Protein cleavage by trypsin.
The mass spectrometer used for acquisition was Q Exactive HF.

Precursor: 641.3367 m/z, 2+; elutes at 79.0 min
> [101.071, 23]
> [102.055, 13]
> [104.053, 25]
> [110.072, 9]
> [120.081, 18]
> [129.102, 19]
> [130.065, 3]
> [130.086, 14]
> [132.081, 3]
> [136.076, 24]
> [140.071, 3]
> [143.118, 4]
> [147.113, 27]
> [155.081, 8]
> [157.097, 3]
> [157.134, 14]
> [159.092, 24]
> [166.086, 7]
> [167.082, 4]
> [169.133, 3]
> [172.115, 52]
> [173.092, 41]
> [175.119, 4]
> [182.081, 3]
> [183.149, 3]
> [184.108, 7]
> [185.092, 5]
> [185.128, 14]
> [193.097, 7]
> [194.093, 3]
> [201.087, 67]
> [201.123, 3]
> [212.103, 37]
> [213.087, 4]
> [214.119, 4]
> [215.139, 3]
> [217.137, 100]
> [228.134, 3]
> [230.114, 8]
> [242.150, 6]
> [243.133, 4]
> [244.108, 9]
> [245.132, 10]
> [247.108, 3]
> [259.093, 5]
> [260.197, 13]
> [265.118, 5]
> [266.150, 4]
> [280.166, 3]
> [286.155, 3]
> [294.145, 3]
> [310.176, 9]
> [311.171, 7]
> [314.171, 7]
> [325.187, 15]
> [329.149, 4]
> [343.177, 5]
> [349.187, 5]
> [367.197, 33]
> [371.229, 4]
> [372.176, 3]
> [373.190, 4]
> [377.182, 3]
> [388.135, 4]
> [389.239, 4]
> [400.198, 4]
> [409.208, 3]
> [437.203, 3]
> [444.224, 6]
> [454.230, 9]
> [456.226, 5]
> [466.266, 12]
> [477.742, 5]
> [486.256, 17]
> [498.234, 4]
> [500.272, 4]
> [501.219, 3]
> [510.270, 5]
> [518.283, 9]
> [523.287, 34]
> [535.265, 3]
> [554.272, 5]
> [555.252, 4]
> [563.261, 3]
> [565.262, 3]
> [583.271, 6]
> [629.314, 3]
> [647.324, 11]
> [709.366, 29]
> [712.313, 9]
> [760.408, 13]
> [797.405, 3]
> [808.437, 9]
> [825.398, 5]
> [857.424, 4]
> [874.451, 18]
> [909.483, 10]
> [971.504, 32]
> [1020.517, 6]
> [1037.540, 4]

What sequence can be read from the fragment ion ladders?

With m/z 641.3367 and charge 2+, the precursor has a neutral mass of 1280.659 Da.

y ions, from the C-terminus, starting at water plus a proton (19.018):
y1 147.113: +128.095 = K
y2 310.176: +163.063 = Y
y3 367.197: +57.021 = G
y4 466.266: +99.069 = V
y5 523.287: +57.021 = G
y6 709.366: +186.079 = W
y7 808.437: +99.071 = V
y8 909.483: +101.046 = T
y9 1037.540: +128.057 = Q
Delta (MH+ - last y): 244.13 = possibly F + P, or L/I + M (order not shown)

b ladder (N-terminus first), start = proton (1.007):
b2 245.132: +244.125 = possibly F + P, or L/I + M (order not shown)
b3 373.190: +128.058 = Q

From these steps alone: [gap 244.125]QTVWGVGYK.

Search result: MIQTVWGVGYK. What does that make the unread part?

244.125: MI, 244.125 by calculation
The peptide's calculated mass is 1280.659 Da.

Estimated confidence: 99%
Fragment matches:
101.071	immonium Q
104.053	immonium M
129.102	y1-H2O
130.086	y1-NH3
136.076	immonium Y
147.113	y1
159.092	immonium W
214.119	GVG internal
217.137	a2
245.132	b2
310.176	y2
343.177	VWG internal
349.187	y3-H2O
367.197	y3
373.190	b3
377.182	GVGY internal
400.198	WGVG internal
444.224	TVWG internal
456.226	b4-H2O
466.266	y4
510.270	y9-H2O²⁺
523.287	y5
709.366	y6
808.437	y7
909.483	y8
1020.517	y9-NH3
1037.540	y9